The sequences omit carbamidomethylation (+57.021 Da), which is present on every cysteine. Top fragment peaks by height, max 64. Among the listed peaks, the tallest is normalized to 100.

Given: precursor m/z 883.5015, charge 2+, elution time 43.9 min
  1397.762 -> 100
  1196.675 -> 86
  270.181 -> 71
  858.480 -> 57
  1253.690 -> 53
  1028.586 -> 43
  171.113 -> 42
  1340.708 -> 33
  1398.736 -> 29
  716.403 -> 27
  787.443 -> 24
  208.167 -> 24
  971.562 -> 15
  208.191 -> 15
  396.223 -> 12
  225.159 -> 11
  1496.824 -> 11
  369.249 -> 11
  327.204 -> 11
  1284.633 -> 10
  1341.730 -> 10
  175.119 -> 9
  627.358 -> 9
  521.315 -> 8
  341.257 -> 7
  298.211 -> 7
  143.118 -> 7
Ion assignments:
175.119  y1 +R
716.403  y6
787.443  y7 +A
858.480  y8 +A
971.562  y9 +L
1028.586  y10 +G
1196.675  y12 +PA
1253.690  y13 +G
627.358  y13 2+
1397.762  y15 +GS
1496.824  y16 +V
171.113  b2 +VA
270.181  b3 +V
369.249  b4 +V
143.118  a2
341.257  a4
327.204  internal AVVG
First choice: VAVVGSGPAGLAAAQQLTR, 0.99
PTMs: none
Chemical formula: C76H132N24O24
Backbone bonds with an ion: 11 of 18
Residues the ladder does not order: V1-A2, G5-S6, P8-A9, A14-T18

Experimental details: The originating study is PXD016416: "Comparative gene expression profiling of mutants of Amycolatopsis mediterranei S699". The sample under study is from Amycolatopsis mediterranei S699. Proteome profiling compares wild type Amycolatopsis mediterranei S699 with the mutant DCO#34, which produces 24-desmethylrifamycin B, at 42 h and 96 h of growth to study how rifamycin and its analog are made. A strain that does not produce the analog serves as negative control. Conditions of this sample: material: cells. Digestion enzyme: trypsin. Mass spectrometer: Q Exactive.